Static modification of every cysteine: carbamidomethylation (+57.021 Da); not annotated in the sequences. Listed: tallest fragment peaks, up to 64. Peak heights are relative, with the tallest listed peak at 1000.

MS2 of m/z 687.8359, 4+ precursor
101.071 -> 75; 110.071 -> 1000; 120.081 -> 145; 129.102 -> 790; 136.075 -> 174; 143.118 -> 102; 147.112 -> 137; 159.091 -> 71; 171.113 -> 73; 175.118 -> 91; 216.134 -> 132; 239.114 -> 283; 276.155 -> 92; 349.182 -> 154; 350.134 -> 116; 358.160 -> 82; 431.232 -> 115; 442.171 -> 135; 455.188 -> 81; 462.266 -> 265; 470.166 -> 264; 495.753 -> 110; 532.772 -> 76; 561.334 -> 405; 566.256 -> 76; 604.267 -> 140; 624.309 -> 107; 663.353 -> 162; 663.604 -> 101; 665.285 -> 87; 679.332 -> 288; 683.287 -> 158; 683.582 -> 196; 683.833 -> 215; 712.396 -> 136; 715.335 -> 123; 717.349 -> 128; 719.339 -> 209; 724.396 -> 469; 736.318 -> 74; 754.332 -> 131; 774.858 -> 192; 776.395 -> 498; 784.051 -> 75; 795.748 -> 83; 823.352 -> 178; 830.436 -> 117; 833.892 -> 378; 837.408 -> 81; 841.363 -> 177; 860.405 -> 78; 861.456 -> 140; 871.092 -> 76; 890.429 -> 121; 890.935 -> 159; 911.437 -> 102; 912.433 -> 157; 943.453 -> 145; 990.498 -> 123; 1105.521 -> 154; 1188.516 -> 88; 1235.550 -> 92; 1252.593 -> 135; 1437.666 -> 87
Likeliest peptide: HTTDLDASKITQGQFDEHYVLSSR
Confidence: secure
Modified residues: none; Monoisotopic mass: 2747.3151 Da; Precursor mass error: -0.2 ppm; Bonds covered: 17 of 23; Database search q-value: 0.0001; Protein match: Creatine kinase S-type, mitochondrial (CKMT2, P17540); Position in protein: 141-164; Observed mass: 2747.314 Da; Order not fixed by the main ion series: T3-D4, L5-A7, T11-Q12, G13-Q14
Assignments:
y1 +R	175.118
y3 +SS	349.182
y4 +L	462.266
y5 +V	561.334
y6 +Y	724.396
y7 +H	861.456
y7(2+)	431.232
y8 +E	990.498
y8(2+)	495.753
y9 +D	1105.521
y10 +F	1252.593
y12 +GQ	1437.666
y12(2+)	719.339
y14(2+) +TQ	833.892
y15(2+) +I	890.429
y22(3+)	837.408
y23(3+) +T	871.092
b2 +HT	239.114
b4 +TD	455.188
b7 +LDA	754.332
b8 +S	841.363
y13-NH3(2+)	774.858
b6-H2O	665.285
b7-H2O	736.318
b8-H2O	823.352
b10-H2O(2+)	532.772
precursor-NH3(4+)	683.582
int(SK)	216.134
imm Q	101.071
imm H	110.071
imm F	120.081
imm Y	136.075
precursor-NH3(4+)+i	683.833
y15(2+)+i	890.935

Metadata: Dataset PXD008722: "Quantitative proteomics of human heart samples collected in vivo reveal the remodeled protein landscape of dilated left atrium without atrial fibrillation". Organism(s): Homo sapiens. Recorded for this sample: material: right atrium biopsy; clinical group: mitral valve regurgitation; fraction: 3. The proteins had been digested by trypsin. How were the spectra acquired? On Q Exactive, using HCD.